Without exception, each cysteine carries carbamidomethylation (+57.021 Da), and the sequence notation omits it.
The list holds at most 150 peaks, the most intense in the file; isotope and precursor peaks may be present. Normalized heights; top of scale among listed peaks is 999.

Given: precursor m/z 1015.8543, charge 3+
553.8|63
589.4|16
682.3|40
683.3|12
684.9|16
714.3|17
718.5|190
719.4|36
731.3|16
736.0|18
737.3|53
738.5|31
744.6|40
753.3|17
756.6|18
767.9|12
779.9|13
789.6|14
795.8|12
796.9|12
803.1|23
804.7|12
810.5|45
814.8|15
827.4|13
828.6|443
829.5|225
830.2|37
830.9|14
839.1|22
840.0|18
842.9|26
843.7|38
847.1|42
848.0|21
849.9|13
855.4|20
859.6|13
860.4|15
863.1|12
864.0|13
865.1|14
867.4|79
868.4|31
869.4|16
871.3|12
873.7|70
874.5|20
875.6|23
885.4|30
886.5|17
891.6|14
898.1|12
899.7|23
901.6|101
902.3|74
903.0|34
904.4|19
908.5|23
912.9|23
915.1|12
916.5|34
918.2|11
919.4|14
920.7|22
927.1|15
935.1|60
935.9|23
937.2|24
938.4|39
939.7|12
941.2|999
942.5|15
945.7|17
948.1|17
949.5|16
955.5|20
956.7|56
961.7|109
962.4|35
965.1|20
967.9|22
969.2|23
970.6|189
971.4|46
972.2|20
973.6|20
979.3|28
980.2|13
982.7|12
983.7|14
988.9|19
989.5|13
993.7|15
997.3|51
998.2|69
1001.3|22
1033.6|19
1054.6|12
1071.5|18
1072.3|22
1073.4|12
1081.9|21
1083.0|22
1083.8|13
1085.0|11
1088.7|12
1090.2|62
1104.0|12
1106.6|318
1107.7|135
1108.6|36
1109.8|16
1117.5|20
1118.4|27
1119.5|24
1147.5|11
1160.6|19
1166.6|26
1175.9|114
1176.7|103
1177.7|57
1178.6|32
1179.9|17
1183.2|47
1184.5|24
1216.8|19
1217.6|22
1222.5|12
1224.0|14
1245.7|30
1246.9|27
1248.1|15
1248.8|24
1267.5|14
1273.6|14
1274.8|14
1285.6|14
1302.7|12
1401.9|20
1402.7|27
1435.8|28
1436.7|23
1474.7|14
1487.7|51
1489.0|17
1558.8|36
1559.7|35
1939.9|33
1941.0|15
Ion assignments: 682.3 y8, 810.5 y10, 867.4 y11, 938.4 y12, 1106.6 y14, 1248.8 y16, 1245.7 b12, 828.6 b18^2+, 935.1 b21^2+, 1939.9 b22, 970.6 b22^2+, 1090.2 b25^2+, 1401.9 b34^2+, 961.7 b22-H2O^2+, 683.3 y8 iso1, 868.4 y11 iso1, 1107.7 y14 iso1, 1941.0 b22 iso1
Hits:
1. KSMDDLITNVGAGGGAAPAAAAPAAGGAPAAGAAPK | 99%
Modifications: none
Chemical formula: C129H213N39O44S
Theoretical neutral mass: 3044.5349 Da
Intensity explained: 27%
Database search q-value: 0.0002
Protein: Large ribosomal subunit protein P1 (P29763)
Protein positions: 53-88
Protein's organism: Chlamydomonas reinhardtii
Measured neutral mass: 3044.541 Da

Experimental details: Sample organism: Chlamydomonas reinhardtii. Sample details: run type: fraction series; strain: UTEX 2337 (cell wall-less); material: whole cells; extract: nuclear extract (CelLytic PN kit); method: size exclusion fractionation (BioSep-SEC-s4000), Orbitrap Fusion; fraction: 14. Proteins were digested with trypsin. Fragments were measured at unit resolution, so match them within 0.5 m/z.